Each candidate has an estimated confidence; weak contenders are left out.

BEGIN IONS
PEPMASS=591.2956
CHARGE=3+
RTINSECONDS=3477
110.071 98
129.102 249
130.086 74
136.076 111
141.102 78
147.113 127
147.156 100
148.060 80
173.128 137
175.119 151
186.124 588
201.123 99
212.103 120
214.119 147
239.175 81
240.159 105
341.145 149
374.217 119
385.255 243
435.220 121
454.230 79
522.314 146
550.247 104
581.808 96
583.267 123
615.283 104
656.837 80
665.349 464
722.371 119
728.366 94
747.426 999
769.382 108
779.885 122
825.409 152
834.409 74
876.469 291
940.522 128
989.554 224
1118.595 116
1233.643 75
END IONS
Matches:
#1 NVDNPNELEPQHPLR | 0.99
PTMs: none
Formula: C75H118N24O26
Error: +0.0 ppm
Share of listed intensity explained: 64%
Bonds covered: 10 of 14
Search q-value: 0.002
Specificity: one end was not made by the enzyme
Peak labels:
| m/z | ion |
|---|---|
| 747.426 | y6 |
| 186.124 | a2 |
| 665.349 | y11 2+ |
| 876.469 | y7 |
| 385.255 | y3 |
| 989.554 | y8 |
| 175.119 | y1 |
| 341.145 | internal-PNE |
| 214.119 | b2 |
| 522.314 | y4 |
| 779.885 | y13 2+ |
| 212.103 | internal-NP |
| 722.371 | y12 2+ |
| 374.217 | y6 2+ |
| 1118.595 | y9 |
| 110.071 | H immonium |
| 656.837 | y11-NH3 2+ |
| 454.230 | internal-PNEL |

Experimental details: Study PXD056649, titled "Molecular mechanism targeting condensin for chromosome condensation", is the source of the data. Taxon: Saccharomyces cerevisiae. Recorded for this sample: material: recombinant full-length Sgo1 with condensin holo-complex; treatment: BS3 crosslinking; extract: gel band, GluC then trypsin digest. Enzyme: trypsin. The instrument was Orbitrap Fusion Lumos.